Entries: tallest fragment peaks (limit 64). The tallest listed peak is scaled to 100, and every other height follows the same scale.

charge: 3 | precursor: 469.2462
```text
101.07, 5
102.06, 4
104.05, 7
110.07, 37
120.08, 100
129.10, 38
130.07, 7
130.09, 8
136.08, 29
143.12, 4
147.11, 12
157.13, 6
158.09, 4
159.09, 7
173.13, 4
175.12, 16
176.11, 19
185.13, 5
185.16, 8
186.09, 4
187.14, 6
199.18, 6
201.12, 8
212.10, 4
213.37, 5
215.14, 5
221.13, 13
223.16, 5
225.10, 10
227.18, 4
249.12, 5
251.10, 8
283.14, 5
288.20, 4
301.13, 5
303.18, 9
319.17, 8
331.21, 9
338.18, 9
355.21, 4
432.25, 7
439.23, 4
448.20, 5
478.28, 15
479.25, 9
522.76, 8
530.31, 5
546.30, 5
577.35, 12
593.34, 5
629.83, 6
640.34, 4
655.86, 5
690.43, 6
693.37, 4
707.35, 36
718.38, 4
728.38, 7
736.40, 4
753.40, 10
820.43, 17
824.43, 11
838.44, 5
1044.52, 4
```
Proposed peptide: FTISHIGSMLSGR
How sure: 99%
Modifications: none
Molecular formula: C61H100N18O18S
Monoisotopic mass: 1404.7184 Da
Precursor error: -1.1 ppm
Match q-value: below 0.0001
Order not fixed by the main ion series: G7-M9, S11-G12
Fragment ions:
* 120.08 = imm(F)
* 110.07 = imm(H)
* 707.35 = y7
* 820.43 = y8
* 175.12 = y1
* 221.13 = a2
* 225.10 = internal SH
* 338.18 = internal ISH
* 479.25 = y9 2+
* 319.17 = y3
* 522.76 = y10 2+
* 201.12 = internal IS
* 432.25 = y4
* 104.05 = imm(M)
* 187.14 = internal TI-CO
* 629.83 = y12 2+
* 215.14 = internal TI
* 249.12 = b2
* 158.09 = y1-NH3
* 1044.52 = y10
* 173.13 = internal IS-CO
* 439.23 = internal TISH

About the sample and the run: Organism: Maribacter sp. MAR_2009_72. Sample conditions: strain: MAR_2009_72 (DSM 29384); material: cells; medium: HaHa_100V with 0.3 g/L casamino acids; treatment: galactose; dose: 2 g/L; time: harvest at OD600 0.25. Protein cleavage by trypsin. Acquisition details: instrument Q Exactive HF, fragmentation HCD.